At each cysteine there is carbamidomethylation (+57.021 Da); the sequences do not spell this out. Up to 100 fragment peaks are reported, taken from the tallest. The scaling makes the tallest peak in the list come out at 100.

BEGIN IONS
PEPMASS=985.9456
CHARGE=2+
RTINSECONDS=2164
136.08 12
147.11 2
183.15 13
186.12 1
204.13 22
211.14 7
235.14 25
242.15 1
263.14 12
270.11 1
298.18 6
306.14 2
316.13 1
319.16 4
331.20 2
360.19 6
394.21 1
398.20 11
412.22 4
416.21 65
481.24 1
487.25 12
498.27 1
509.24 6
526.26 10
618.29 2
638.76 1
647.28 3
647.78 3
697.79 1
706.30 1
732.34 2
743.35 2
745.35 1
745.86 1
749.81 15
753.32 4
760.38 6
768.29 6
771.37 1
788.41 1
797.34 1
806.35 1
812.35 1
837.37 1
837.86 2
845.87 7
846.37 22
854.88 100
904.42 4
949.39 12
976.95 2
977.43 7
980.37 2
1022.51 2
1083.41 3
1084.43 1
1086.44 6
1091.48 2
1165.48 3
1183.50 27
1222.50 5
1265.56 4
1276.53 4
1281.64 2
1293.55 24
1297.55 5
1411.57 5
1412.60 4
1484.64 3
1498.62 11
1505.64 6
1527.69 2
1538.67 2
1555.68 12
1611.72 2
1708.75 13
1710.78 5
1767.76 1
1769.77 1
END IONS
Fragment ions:
y1: 147.11
y2: 204.13
y3: 319.16
y4: 416.21
y5: 487.25
y6: 618.29
y7: 732.34
y9: 949.39
y10: 1086.44
y11: 1183.50
y12: 1297.55
y13²⁺: 706.30
y14: 1498.62
y14²⁺: 749.81
y15²⁺: 806.35
y16: 1708.75
y16²⁺: 854.88
y17²⁺: 904.42
b2: 263.14
b3: 360.19
b9: 1022.51
b13: 1484.64
b14: 1555.68
b16: 1767.76
y2-H2O: 186.12
y4-H2O: 398.20
y11-H2O: 1165.48
y13-NH3²⁺: 697.79
y15-H2O²⁺: 797.34
y16-H2O²⁺: 845.87
y16-NH3²⁺: 846.37
b7-NH3: 771.37
a2: 235.14
a14: 1527.69
parent-H2O²⁺: 976.95
parent-NH3²⁺: 977.43
internal PI-CO: 183.15
internal PI: 211.14
internal PDG: 270.11
internal PIS: 298.18
internal SNN: 316.13
internal PISN: 412.22
internal PISNN: 526.26
imm(Y): 136.08
Call: YVPISNNPHGCNMAPDGK
Posterior probability: 99%
Molecular formula: C83H127N25O27S2; Calculated mass: 1969.8775 Da; Precursor mass error: -0.4 ppm; Explained intensity: 80%; Cleavages seen: 16 of 17; Protein match: Nitrous-oxide reductase (nosZ, A0A9W6GZE9); Measured neutral mass: 1969.877 Da; Order taken from the database: G10-C11

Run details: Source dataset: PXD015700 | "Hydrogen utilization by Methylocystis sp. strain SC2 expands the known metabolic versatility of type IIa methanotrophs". Taxonomy: Methylocystis hydrogenophila. Recorded for this sample: strain: SC2; material: cells. Digested with trypsin. MS instrument: Q Exactive.